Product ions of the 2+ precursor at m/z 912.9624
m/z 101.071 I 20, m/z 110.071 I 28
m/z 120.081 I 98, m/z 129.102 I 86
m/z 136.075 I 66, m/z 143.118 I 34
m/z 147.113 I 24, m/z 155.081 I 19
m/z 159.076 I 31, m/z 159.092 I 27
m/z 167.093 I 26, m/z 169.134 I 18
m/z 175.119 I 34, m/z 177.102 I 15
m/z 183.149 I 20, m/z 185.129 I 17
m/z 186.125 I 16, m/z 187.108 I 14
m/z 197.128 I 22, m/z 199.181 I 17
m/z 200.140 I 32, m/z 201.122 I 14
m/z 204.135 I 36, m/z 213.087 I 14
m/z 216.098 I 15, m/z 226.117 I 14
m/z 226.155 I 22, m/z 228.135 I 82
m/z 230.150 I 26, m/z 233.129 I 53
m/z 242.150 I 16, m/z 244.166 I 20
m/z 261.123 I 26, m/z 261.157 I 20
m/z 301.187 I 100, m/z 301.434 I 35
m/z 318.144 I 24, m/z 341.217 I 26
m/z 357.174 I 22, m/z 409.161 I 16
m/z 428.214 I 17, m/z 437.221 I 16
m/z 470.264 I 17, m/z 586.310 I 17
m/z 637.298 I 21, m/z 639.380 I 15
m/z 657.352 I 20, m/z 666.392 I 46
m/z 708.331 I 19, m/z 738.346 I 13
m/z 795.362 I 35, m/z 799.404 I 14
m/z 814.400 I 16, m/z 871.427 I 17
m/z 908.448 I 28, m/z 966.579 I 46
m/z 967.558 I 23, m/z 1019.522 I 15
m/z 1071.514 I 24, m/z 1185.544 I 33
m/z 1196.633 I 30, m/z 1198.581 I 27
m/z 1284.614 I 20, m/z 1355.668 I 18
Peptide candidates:
  LNLEAVNYLSANGD[Carbamidomethyl]FK	weak
  LNLEAVNYLSANGDFK[Carbamidomethyl]	very weak
Explained peaks, taking the likeliest candidate: {"imm F": 120.081, "y1-H2O": 129.102, "b2": 228.135, "imm Y": 136.075, "y7": 795.362, "y10": 1185.544, "a2": 200.140, "y8": 908.448, "b3": 341.217, "y1": 147.113, "y9": 1071.514, "int(NLE)": 357.174, "y5": 637.298, "y11": 1284.614, "y6": 708.331, "y12": 1355.668, "int(NLEA)": 428.214, "b4": 470.264, "y14 2+": 799.404}

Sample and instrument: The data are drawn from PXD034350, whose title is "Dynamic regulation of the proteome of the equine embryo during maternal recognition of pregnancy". Organism(s): Equus caballus. The sample: material: embryo (conceptus). Peptides were generated by digestion with trypsin. Recorded with HCD fragmentation (instrument: Q Exactive HF).